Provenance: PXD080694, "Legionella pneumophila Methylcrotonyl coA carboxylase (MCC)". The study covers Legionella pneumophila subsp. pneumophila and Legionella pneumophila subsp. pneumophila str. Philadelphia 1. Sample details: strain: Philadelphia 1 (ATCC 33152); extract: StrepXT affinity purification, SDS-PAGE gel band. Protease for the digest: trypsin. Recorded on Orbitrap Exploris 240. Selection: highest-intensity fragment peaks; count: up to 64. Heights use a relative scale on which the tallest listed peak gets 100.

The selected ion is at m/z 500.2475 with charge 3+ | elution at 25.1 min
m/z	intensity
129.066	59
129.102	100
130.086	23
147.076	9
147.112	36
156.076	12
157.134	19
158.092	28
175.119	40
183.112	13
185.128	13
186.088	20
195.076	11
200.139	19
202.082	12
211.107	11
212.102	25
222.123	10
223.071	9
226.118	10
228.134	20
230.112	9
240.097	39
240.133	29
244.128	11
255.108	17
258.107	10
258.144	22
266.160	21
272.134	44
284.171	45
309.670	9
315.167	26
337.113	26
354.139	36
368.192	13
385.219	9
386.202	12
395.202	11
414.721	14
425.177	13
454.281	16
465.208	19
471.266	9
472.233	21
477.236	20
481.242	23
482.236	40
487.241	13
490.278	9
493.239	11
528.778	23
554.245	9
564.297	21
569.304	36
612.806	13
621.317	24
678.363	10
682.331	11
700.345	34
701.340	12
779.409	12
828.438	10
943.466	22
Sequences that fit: {"EQNALDKMDAVHK": "99%"}
Mods: none; Error: -2.6 ppm; Explained intensity: 43%; Bonds covered: 10 of 12; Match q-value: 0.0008; Source protein: Oxaloacetate decarboxylase alpha subunit (lpg0466, Q5ZYA6); Location: 316-328; Protein's organism: Legionella pneumophila; Neutral mass: 1497.721 Da
Peaks accounted for:
129.066	59	n/a
129.102	100	y1-H2O
130.086	23	y1-NH3
147.076	9	n/a
147.112	36	y1
156.076	12	n/a
157.134	19	n/a
158.092	28	n/a
175.119	40	n/a
183.112	13	n/a
185.128	13	n/a
186.088	20	n/a
195.076	11	n/a
200.139	19	n/a
202.082	12	n/a
211.107	11	n/a
212.102	25	n/a
222.123	10	n/a
223.071	9	n/a
226.118	10	n/a
228.134	20	n/a
230.112	9	a2
240.097	39	b2-H2O
240.133	29	n/a
244.128	11	n/a
255.108	17	n/a
258.107	10	b2
258.144	22	n/a
266.160	21	y2-H2O
272.134	44	n/a
284.171	45	y2
309.670	9	n/a
315.167	26	n/a
337.113	26	n/a
354.139	36	b3-H2O
368.192	13	n/a
385.219	9	n/a
386.202	12	n/a
395.202	11	n/a
414.721	14	y7²⁺
425.177	13	b4-H2O
454.281	16	y4
465.208	19	n/a
471.266	9	n/a
472.233	21	y8²⁺
477.236	20	n/a
481.242	23	n/a
482.236	40	n/a
487.241	13	n/a
490.278	9	n/a
493.239	11	n/a
528.778	23	y9²⁺
554.245	9	n/a
564.297	21	y10²⁺
569.304	36	y5
612.806	13	y11-NH3²⁺
621.317	24	y11²⁺
678.363	10	n/a
682.331	11	y6-H2O
700.345	34	y6
701.340	12	n/a
779.409	12	n/a
828.438	10	y7
943.466	22	y8